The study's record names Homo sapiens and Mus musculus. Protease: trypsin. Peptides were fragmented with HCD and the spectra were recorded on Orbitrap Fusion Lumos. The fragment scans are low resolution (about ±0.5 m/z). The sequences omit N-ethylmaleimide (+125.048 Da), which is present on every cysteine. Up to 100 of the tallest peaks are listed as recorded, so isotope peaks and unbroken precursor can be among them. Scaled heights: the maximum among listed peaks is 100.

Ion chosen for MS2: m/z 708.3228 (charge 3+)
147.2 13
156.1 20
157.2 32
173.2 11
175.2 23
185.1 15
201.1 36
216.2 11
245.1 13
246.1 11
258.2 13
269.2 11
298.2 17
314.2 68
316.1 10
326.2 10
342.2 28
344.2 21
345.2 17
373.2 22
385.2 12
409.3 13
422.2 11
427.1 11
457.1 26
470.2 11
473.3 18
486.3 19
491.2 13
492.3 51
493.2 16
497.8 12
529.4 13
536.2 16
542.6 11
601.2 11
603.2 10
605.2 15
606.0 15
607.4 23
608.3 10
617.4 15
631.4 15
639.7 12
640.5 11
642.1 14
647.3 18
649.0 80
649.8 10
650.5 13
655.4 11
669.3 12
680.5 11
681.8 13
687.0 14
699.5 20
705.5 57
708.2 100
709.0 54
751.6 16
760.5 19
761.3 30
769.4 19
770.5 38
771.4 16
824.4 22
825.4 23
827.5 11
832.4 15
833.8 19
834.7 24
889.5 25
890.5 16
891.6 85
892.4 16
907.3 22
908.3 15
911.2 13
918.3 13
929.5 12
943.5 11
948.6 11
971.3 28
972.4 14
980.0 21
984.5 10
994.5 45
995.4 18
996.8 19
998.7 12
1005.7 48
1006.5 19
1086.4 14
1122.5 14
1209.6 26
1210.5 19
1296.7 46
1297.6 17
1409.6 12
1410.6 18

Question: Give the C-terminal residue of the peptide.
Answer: Arginine, symbol R.

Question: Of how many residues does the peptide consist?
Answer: 17 residues in total.

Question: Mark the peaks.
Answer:
175.2  y1
345.2  y3
173.2  y3^2+
492.3  y4
607.4  y5
770.5  y6
994.5  y8
497.8  y8^2+
1122.5  y9
1209.6  y10
1296.7  y11
649.0  y11^2+
705.5  y12^2+
769.4  y13^2+
891.6  y15^2+
1005.7  y16^2+
342.2  b2
457.1  b3
157.2  y1-18
889.5  y7-18
314.2  a2
493.2  y4 isotope
608.3  y5 isotope
771.4  y6 isotope
890.5  y7-18 isotope
995.4  y8 isotope
1210.5  y10 isotope
1297.6  y11 isotope

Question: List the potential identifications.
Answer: LCDEQLSSQSHYDFGLR - 99%

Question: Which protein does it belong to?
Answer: Cytoplasmic dynein 1 heavy chain 1 (DYNC1H1, Q14204, Homo sapiens), residues 2075 to 2091 (not unique: other genes encoding it, 1).

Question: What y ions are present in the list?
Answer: y1, y3, y4, y5, y6, y8, y9, y10, y11, y12, y13, y15 and y16.

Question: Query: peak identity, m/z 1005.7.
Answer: m/z 1005.7 is y16^2+: the last 16 residues (CDEQLSSQSHYDFGLR), charge 2+.